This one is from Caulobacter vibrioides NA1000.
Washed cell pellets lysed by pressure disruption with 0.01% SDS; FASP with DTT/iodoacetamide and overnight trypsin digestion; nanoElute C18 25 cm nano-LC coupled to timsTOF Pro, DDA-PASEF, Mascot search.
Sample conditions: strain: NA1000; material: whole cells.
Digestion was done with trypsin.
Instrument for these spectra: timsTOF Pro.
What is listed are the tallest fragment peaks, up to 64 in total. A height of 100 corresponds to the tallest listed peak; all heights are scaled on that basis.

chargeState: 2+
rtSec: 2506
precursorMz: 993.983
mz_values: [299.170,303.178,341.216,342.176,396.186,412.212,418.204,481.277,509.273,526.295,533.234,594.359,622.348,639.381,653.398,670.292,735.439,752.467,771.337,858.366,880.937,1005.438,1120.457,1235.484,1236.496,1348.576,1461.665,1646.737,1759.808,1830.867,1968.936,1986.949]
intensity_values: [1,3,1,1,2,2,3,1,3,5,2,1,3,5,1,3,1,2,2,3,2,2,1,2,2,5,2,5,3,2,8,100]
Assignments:
303.18  y(3) +GAR
418.20  y(4) +D
533.23  y(5) +D
670.29  y(6) +H
771.34  y(7) +T
858.37  y(8) +S
1005.44  y(9) +F
1120.46  y(10) +D
1235.48  y(11) +D
1348.58  y(12) +L
1461.67  y(13) +L
1646.74  y(15) +NA
1759.81  y(16) +I
1830.87  y(17) +A
341.22  b(4)
526.30  b(6) +NA
639.38  b(7) +L
752.47  b(8) +L
509.27  b(6)-NH3
622.35  b(7)-NH3
735.44  b(8)-NH3
1986.95  prec
299.17  int(AIN)
1236.50  y(11) isotope
Candidates, best first:
1. GVAINALLDDFSTHDDGAR [almost certain]
Mods: none
Chemical formula: C84H131N25O31
Explained intensity: 90%
Cleavages seen: 14 of 18
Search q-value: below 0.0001
Precursor neutral mass: 1985.951 Da
Stretches of unproven order: G1-V2, N5-A6, G17-R19